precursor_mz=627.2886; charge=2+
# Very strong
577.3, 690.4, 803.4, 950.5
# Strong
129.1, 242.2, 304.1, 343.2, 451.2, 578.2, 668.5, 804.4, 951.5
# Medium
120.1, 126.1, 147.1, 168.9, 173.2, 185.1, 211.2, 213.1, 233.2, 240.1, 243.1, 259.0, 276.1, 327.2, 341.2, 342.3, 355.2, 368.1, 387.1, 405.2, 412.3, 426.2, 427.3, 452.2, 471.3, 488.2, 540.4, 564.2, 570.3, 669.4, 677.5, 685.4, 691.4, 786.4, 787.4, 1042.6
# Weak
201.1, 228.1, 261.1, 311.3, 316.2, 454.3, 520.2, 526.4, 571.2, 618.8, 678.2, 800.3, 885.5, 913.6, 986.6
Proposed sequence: DGMFLLGDEEK
Probability: 99%
Not ruled out: none in contention
Modified residues: none; Calculated monoisotopic mass: 1252.5646 Da; Mass error: -1.5 ppm; Explained intensity: 55%; Protein match: Threonine--tRNA ligase (thrS, B8I1C9); Species: Ruminiclostridium cellulolyticum; Observed mass: 1252.563 Da; Order not fixed by the main ion series: D1-G2
Peak identities:
mz,ion
690.4,y6
950.5,y8
577.3,y5
803.4,y7
304.1,b3
804.4,y7 iso1
951.5,y8 iso1
578.2,y5 iso1
451.2,b4
129.1,y1-H2O
786.4,y7-NH3
691.4,y6 iso1
120.1,immonium F
787.4,y7-NH3 iso1
405.2,y3
276.1,y2 or a3
564.2,b5
147.1,y1
173.2,b2
452.2,b4 iso1
520.2,y4

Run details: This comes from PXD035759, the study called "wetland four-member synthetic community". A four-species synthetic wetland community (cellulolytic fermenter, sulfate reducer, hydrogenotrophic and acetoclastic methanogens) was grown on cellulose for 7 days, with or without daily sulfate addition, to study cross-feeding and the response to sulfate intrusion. Sample details: organism: Ruminiclostridium cellulolyticum + Desulfovibrio vulgaris + Methanospirillum hungatei + Methanosaeta concilii; strain: H10 + Hildenborough + JF-1 + GP6; material: cells (quad-culture cell pellet); medium: modified VM medium with 10 g/L cellulose. Enzyme used for proteolysis: trypsin. Acquired on LTQ Orbitrap Elite with HCD. Fragments were measured at unit resolution, so match them within 0.5 m/z.